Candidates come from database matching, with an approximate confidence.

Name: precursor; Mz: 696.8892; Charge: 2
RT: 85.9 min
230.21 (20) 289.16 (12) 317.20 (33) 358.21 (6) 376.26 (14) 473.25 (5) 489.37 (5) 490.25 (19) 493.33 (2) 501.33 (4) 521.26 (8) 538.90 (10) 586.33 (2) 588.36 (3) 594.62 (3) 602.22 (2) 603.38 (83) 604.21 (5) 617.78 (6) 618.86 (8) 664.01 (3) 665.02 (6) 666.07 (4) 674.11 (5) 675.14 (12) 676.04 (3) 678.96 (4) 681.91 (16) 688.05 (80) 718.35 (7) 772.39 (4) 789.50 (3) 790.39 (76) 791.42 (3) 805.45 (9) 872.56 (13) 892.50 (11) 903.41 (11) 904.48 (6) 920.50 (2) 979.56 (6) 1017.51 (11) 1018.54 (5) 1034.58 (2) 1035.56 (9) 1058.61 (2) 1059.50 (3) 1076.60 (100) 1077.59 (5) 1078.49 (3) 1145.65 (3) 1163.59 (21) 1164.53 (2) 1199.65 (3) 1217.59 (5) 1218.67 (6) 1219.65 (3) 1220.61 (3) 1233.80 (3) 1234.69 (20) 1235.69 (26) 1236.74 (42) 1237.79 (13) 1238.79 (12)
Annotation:
376.26 y1
603.38 y3
718.35 y4
805.45 y5
892.50 y6
979.56 y7
1076.60 y8
538.90 y8^2
317.20 b1
501.33 b3
588.36 b4
790.39 b6
903.41 b7
1017.51 b8
358.21 y1-H2O
586.33 y3-NH3
1058.61 y8-H2O
1059.50 y8-NH3
772.39 b6-H2O
289.16 a1
490.25 y2 or y7^2
688.05 parent-H2O^2
604.21 y3 13C
791.42 b6 13C
904.48 b7 13C
1018.54 b8 13C
1077.59 y8 13C
Match: [TMT6plex]-SPSSSDINK[TMT6plex] - 0.99
Modifications: a TMT 6/10/11-plex tag on the N-terminus and a TMT 6/10/11-plex tag on K9
Mass error: -1.7 ppm
Protein: Apolipoprotein B-100 (Apob, Q7TMA5)
Position in protein: 556-564
Species: Rattus norvegicus
Precursor neutral mass: 1391.764 Da

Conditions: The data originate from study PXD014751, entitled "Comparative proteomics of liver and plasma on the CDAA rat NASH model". The analysed material came from Rattus norvegicus. Recorded for this sample: strain: Han Wistar (RjHan:WI); time: 12 weeks on diet; diet: CDAA and CSAA animals mixed in one TMT plex. Protein cleavage by trypsin. The peptide ions were fragmented by CID; the mass spectrometer was Orbitrap Fusion Lumos. Low-resolution MS/MS; allow 0.5 m/z on fragment masses.